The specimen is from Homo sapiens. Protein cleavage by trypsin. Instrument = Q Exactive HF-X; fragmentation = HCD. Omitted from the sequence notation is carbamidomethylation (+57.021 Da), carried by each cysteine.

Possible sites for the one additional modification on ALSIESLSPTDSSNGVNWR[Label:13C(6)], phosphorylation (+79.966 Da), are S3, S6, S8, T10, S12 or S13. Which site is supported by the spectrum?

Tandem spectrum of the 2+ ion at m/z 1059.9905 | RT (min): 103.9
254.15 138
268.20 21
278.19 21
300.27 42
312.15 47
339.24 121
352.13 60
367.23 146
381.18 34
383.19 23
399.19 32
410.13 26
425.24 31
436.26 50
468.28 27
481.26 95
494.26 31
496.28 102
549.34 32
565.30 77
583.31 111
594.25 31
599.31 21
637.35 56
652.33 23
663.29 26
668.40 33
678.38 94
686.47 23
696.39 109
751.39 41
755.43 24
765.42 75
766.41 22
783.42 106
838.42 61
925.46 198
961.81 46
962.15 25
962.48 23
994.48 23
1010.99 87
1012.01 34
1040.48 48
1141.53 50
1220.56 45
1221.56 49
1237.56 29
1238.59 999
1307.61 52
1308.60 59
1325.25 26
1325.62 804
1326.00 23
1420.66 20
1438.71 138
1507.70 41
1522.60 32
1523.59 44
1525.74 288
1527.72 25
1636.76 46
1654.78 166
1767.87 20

ALS[Phospho]IESLSPTDSSNGVNWR[Label:13C(6)], modified at S3. Looking at b3 at 352.13, b5 at 594.25 and y14 at 1525.74, the match is with S3, not with S6. A modification at S3 accounts for y12 at 1325.62, y13 at 1438.71 and y14 at 1525.74, whereas one at S8 does not. Placement on S3 fits y11 at 1238.59, y12 at 1325.62 and y14 at 1525.74; placement on T10 does not.

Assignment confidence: near certain
Peak annotations: {"b3-98": 254.15, "b3": 352.13, "b4-98": 367.23, "int S[Phospho]IE": 410.13, "y3": 481.26, "b5-98": 496.28, "b6-98": 583.31, "b5": 594.25, "y5": 637.35, "b7-98": 696.39, "y6": 751.39, "b8-98": 783.42, "y7": 838.42, "y8": 925.46, "y9": 1040.48, "y10": 1141.53, "y11-18": 1220.56, "y11-17": 1221.56, "y11": 1238.59, "y12-18": 1307.61, "y12-17": 1308.60, "y12": 1325.62, "y13": 1438.71, "y14": 1525.74, "y15-18": 1636.76, "y15": 1654.78, "y16": 1767.87}